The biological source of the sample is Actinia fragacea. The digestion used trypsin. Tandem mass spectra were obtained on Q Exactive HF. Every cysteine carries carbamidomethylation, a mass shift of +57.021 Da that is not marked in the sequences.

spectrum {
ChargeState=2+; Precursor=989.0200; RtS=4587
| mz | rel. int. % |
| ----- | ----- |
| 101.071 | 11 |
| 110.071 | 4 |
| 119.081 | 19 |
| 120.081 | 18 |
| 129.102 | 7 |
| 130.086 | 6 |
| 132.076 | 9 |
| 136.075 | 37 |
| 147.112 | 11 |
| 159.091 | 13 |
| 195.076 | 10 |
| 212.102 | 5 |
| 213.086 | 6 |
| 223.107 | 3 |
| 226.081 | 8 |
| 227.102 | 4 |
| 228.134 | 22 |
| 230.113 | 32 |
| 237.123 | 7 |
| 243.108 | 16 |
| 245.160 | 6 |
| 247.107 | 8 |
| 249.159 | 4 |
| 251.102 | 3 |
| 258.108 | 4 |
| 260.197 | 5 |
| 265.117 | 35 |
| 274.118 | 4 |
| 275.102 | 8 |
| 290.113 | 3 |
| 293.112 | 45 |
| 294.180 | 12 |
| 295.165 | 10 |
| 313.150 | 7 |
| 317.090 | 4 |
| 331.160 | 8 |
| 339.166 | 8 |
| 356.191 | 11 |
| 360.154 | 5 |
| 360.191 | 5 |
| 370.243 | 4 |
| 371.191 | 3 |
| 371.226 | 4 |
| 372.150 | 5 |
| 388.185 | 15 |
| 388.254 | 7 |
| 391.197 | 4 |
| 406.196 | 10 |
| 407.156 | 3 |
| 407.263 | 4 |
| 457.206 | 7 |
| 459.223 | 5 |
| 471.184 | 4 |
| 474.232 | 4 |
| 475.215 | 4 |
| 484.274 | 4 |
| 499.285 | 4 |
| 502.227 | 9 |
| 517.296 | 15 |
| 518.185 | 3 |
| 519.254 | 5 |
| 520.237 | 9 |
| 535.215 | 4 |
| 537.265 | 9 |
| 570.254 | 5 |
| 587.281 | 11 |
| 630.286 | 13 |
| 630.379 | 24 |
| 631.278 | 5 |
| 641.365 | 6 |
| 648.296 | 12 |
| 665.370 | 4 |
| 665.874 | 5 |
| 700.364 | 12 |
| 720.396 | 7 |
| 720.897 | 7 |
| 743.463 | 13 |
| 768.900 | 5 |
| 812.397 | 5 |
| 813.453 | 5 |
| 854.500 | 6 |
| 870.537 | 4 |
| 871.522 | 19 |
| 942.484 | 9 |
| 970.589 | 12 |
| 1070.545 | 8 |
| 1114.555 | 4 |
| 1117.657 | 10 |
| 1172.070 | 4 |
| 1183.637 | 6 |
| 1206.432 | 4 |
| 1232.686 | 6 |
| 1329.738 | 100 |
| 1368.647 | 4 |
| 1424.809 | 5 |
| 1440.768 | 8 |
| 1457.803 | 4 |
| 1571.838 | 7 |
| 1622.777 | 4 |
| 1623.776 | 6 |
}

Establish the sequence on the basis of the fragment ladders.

Precursor neutral mass is 1976.025 Da (m/z 989.0200, charge state 2+).

The y-ion series, read from the C-terminus, with a start of 19.018 (water plus a proton):
y1 147.112: +128.094 = K
y2 260.197: +113.085 = L/I
y3 388.254: +128.057 = Q
y4 517.296: +129.042 = E
y5 630.379: +113.083 = L/I
y6 743.463: +113.084 = L/I
y7 871.522: +128.059 = Q
y8 970.589: +99.067 = V
y9 1117.657: +147.068 = F
y10 1232.686: +115.029 = D
y11 1329.738: +97.052 = P
y12 1457.803: +128.065 = Q
y13 1571.838: +114.035 = N
MH+ - last y ion: 405.19 = a gap (residues unknown)

The b-ion series, read from the N-terminus, with a start of 1.007 (one proton):
b2 293.112: +292.105 = a gap that fits E + Y (order open)
b3 406.196: +113.084 = L/I
b4 520.237: +114.041 = N
b5 648.296: +128.059 = Q

Partial sequence: [gap 292.105]LNQPDFVQLLEQLK. L is written for L/I.

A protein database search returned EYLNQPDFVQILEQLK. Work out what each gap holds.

292.105 Da is EY, whose residues add up to 292.106.
Total: 1976.025 Da calculated, 1976.025 Da from the precursor.

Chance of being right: 0.99
What each peak is:
147.11 → y1
260.20 → y2
388.25 → y3
517.30 → y4
630.38 → y5
743.46 → y6
871.52 → y7
970.59 → y8
1117.66 → y9
1232.69 → y10
1329.74 → y11
665.37 → y11^2+
1457.80 → y12
1571.84 → y13
293.11 → b2
406.20 → b3
520.24 → b4
648.30 → b5
129.10 → y1-H2O
130.09 → y1-NH3
370.24 → y3-H2O
371.23 → y3-NH3
499.29 → y4-H2O
854.50 → y7-NH3
1440.77 → y12-NH3
720.40 → y12-H2O^2+
275.10 → b2-H2O
388.19 → b3-H2O
502.23 → b4-H2O
630.29 → b5-H2O
265.12 → a2
213.09 → internal-PD
228.13 → internal-LN
230.11 → internal-EQ-CO
243.11 → internal-NQ
258.11 → internal-EQ
356.19 → internal-LNQ
360.15 → internal-PDF
371.19 → internal-LEQ
391.20 → internal-YLN
459.22 → internal-PDFV
484.27 → internal-QILE
519.25 → internal-YLNQ
587.28 → internal-PDFVQ
700.36 → internal-PDFVQI
101.07 → Imm-Q
120.08 → Imm-F
136.08 → Imm-Y
665.87 → y11^2+ isotope
720.90 → y12-H2O^2+ isotope